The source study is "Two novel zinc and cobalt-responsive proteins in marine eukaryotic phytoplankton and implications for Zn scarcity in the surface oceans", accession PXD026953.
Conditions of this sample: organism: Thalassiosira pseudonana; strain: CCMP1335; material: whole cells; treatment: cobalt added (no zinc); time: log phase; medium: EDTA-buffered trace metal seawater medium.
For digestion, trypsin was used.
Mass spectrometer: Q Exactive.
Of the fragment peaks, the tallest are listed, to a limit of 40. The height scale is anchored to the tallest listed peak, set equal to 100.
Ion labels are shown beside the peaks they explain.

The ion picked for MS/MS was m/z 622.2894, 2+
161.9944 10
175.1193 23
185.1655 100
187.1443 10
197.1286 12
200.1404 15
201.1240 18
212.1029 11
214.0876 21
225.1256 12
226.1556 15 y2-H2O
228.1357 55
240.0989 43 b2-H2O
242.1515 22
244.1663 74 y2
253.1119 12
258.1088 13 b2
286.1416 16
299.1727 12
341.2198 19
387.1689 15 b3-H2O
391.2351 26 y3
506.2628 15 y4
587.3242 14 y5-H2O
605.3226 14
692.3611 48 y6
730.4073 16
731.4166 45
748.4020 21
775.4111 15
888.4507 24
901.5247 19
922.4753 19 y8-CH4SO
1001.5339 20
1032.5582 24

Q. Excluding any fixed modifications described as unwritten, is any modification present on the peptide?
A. Yes - oxidation on M4.

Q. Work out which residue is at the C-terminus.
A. That is lysine (K).

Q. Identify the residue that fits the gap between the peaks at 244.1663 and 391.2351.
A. Gap of 147.0688 observed, consistent with residue mass 147.0684 for phenylalanine (F).

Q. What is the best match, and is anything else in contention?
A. EQFM[+15.9949]SVDFPK, 99%

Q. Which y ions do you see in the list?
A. y2, y3, y4 and y6.

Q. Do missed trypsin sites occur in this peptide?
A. No missed sites.

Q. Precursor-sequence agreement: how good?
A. Expected m/z 622.2868; deviation +4.2 ppm.

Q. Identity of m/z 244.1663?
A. The peak at m/z 244.1663 comes from y2, that is, the last 2 residues (PK), charge 1+.